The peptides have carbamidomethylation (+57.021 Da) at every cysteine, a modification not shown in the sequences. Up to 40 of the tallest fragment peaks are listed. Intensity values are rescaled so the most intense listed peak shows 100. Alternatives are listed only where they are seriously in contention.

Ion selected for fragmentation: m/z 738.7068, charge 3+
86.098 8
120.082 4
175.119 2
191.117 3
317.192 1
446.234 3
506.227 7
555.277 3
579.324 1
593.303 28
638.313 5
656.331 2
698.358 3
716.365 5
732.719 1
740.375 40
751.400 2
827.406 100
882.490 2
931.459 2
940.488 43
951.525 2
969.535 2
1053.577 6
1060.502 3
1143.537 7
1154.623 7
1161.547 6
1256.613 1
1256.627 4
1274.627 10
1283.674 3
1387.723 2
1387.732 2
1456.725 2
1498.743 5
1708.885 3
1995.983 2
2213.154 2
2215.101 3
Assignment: AFTGEPISQETLLSFFEAAR [99%]
Mods: none
Elemental formula: C101H152N24O32
Monoisotopic mass: 2213.1004 Da
Precursor mass error: -0.8 ppm
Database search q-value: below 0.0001
Fragment ions:
86.098 8 immonium L/I
120.082 4 immonium F
175.119 2 y1+
191.117 3 a2+
317.192 1 y3+
446.234 3 y4+
506.227 7 b5+
555.277 3 internal-PISQE
579.324 1 none
593.303 28 y5+
638.313 5 none
656.331 2 none
698.358 3 b7-H2O+
716.365 5 b7+
732.719 1 prec-H2O+++
740.375 40 y6+
751.400 2 none
827.406 100 y7+
882.490 2 none
931.459 2 b9+
940.488 43 y8+
951.525 2 none
969.535 2 none
1053.577 6 y9+
1060.502 3 b10+
1143.537 7 b11-H2O+
1154.623 7 y10+
1161.547 6 b11+
1256.613 1 b12-H2O+
1256.627 4 none
1274.627 10 b12+
1283.674 3 y11+
1387.723 2 b13+
1387.732 2 none
1456.725 2 b14-H2O+
1498.743 5 y13+
1708.885 3 y15+
1995.983 2 y18+
2213.154 2 none
2215.101 3 none

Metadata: Organism(s): Pseudomonas fluorescens. The sample: material: cells; medium: BHI broth; time: 24 h growth; extract: whole-cell lysate, tryptic digest. Protease used: trypsin. Measurements were performed with TripleTOF 6600 as the instrument.